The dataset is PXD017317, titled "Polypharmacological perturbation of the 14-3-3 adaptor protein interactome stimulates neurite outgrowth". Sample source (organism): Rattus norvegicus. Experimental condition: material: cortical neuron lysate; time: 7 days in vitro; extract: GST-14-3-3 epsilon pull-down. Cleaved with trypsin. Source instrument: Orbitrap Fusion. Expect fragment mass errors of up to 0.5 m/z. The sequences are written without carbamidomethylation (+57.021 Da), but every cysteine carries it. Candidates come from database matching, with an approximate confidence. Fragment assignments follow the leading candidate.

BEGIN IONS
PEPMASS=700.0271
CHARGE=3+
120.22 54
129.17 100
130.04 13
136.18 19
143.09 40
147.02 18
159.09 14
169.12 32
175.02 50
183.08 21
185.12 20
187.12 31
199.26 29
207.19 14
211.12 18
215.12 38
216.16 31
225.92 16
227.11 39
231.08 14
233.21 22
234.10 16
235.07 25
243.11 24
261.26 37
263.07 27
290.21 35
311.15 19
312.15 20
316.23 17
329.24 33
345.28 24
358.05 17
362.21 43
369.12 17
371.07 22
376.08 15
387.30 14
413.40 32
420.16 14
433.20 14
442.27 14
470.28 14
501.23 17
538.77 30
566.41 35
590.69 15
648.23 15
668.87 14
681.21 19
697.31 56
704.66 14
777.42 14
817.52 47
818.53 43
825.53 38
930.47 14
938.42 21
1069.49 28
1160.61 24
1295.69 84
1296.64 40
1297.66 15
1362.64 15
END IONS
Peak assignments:
y1+ 175.02
y2+ 290.21
y4+ 566.41
y5+ 697.31
y6+ 825.53
y6++ 413.40
y7+ 938.42
y8+ 1069.49
y10+ 1295.69
y10++ 648.23
b2+ 215.12
b3+ 362.21
b10+ 1160.61
a2+ 187.12
Imm-F 120.22
y10+ iso1 1296.64
Ranked matches:
#1 VDFLSKLPEMLKMFEDR (99%)
Modifications: none | Bond coverage: 10 of 16 | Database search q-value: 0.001 | Source protein: Glutathione S-transferase class-mu 26 kDa isozyme (P08515) | Organism: Schistosoma japonicum